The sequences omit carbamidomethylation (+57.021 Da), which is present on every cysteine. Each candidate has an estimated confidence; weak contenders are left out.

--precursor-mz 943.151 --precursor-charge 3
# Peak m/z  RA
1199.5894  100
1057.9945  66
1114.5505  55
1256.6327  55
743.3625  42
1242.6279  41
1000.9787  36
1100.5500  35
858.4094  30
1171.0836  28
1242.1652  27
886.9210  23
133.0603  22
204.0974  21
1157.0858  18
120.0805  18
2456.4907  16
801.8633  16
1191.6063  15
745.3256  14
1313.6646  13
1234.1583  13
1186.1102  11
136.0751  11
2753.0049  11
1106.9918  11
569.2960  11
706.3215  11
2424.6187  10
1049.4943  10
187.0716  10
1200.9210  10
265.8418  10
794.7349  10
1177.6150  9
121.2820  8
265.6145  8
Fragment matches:
133.06 y1
204.10 y2
745.33 b12²⁺
801.86 b13²⁺
858.41 b14²⁺
886.92 b15²⁺
1000.98 b17²⁺
1057.99 b18²⁺
1114.55 b19²⁺
1171.08 b20²⁺
1199.59 b21²⁺
187.07 y2-NH3
1049.49 b18-NH3²⁺
136.08 immonium Y
Call: RPWEEGNREDGYLLGLDNLIGILAN [0.90]
Modified residues: none
Calculated mass: 2826.4301 Da
Intensity explained: 52%
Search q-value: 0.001
Protein: Inositol-trisphosphate 3-kinase A (Itpka, P17105)
Protein positions: 431-455
Precursor neutral mass: 2826.431 Da
Stretches of unproven order: R1-Y12, L16-D17

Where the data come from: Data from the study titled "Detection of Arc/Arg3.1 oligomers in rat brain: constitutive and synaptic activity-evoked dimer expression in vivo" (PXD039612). Source organism: Rattus norvegicus. Protease for the digest: trypsin. For these measurements the instrument was Orbitrap Exploris 480 and fragmentation was done by HCD.